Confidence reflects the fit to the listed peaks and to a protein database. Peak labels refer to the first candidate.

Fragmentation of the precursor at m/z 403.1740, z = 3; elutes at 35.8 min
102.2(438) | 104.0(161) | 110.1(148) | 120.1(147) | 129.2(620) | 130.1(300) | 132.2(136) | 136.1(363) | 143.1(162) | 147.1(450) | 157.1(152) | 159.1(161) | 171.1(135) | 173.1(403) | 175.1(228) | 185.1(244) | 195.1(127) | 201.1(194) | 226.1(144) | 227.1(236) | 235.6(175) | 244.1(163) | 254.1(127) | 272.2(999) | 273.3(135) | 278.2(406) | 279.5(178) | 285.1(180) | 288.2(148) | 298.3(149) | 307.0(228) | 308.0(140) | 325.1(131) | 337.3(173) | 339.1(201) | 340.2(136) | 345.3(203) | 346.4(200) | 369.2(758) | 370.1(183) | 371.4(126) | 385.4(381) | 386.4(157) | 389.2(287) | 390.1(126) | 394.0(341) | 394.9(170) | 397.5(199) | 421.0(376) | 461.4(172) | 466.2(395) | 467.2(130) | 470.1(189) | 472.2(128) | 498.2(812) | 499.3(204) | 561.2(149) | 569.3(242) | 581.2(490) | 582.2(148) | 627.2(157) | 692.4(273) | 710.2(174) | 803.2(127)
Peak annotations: y1 at 147.1; y2 at 278.2; y4 at 466.2; y5 at 581.2; y6 at 710.2; b2 at 272.2; b3 at 369.2; b3++ at 185.1; b4 at 498.2; b5 at 627.2; b2-H2O at 254.1; a2 at 244.1; a1 or y1-H2O at 129.2; M immonium at 104.0; b3 iso1 at 370.1; y4 iso1 at 467.2; b4 iso1 at 499.3; y5 iso1 at 582.2
Candidate peptides: {"RDPEEDGMMK": 0.99}
Modifications: none | Elemental formula: C47H78N14O19S2 | Theoretical neutral mass: 1206.5009 Da | Precursor mass error: -0.6 ppm | Share of listed intensity explained: 42% | Cleavages seen: 7 of 9 | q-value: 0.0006 | Neutral mass: 1206.500 Da

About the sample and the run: Digestion enzyme: trypsin. The technique used to fragment the peptides was HCD. Low-resolution MS/MS; allow 0.5 m/z on fragment masses.